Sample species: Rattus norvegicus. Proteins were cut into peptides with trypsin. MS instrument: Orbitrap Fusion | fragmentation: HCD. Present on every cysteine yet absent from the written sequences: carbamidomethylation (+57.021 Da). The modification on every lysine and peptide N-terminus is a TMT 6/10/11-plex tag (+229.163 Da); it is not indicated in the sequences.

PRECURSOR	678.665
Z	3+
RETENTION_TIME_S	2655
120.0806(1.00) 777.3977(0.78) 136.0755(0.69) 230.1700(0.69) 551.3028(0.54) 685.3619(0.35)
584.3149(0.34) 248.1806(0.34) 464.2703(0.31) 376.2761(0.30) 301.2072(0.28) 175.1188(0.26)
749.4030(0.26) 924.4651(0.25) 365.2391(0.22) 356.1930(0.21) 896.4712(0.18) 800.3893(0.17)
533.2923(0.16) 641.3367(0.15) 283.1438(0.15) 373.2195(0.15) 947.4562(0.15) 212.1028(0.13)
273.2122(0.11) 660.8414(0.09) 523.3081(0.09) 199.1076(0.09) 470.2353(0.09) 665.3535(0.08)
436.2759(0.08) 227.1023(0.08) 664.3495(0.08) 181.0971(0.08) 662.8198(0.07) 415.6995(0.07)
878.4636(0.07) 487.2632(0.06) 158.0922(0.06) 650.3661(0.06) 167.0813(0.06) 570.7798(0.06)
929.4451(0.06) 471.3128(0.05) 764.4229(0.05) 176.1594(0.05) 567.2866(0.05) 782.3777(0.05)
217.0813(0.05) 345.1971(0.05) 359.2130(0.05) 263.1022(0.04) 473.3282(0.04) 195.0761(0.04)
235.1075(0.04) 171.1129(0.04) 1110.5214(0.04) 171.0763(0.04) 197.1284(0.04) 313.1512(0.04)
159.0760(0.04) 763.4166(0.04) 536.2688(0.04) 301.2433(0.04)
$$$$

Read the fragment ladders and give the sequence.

With m/z 678.665 and charge 3+, the precursor has a neutral mass of 2032.973 Da.

Reading from the C-terminal end, the y series starts at water plus a proton (19.018):
y1 175.1188: +156.1010 = R
y3 373.2195: +198.1007 = maybe P + T; order not shown
y4 487.2632: +114.0437 = N
y5 584.3149: +97.0517 = P
y6 685.3619: +101.0470 = T
y7 800.3893: +115.0274 = D
y8 947.4562: +147.0669 = F
y9 1110.5214: +163.0652 = Y
Remaining mass between the last y ion and MH+: 923.46 = a gap (residues unknown)

b series, N-terminal residue first, counted from a proton (1.007):
b1 301.2072: +300.1999 = A with the terminal +229.16
b2 464.2703: +163.0631 = Y
b3 551.3028: +87.0325 = S
b5 777.3977: +226.0949 = maybe E + P; order not shown
b6 924.4651: +147.0674 = F

Reading, N- to C-terminus: AYS[226.0949 Da]FYFDTPN[198.1007 Da]R (unresolved stretches are given as masses).

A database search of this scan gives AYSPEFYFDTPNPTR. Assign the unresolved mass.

- PE: calculated 226.095, observed 226.0949
- PT: calculated 198.100, observed 198.1007
Calculated mass 2032.973 Da; observed 2032.973 Da.

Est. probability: 99%
Annotated peaks:
immonium F 120.0806
b5 777.3977
immonium Y 136.0755
intact tag 230.1700
b3 551.3028
y6 685.3619
y5 584.3149
b2 464.2703
b1 301.2072
y1 175.1188
a5 749.4030
b6 924.4651
y3-NH3 356.1930
a6 896.4712
y7 800.3893
b3-H2O 533.2923
y3 373.2195
y8 947.4562
internal PN 212.1028
a1 273.2122
a3 523.3081
internal TP 199.1076
y4-NH3 470.2353
a2 436.2759
internal PE 227.1023
internal TP-H2O 181.0971
y4 487.2632
y1-NH3 158.0922
y8-H2O 929.4451
y5-NH3 567.2866
y7-H2O 782.3777
internal DT 217.0813
internal FD 263.1022
internal FD-CO 235.1075
internal TP-CO 171.1129
y9 1110.5214
internal TPN 313.1512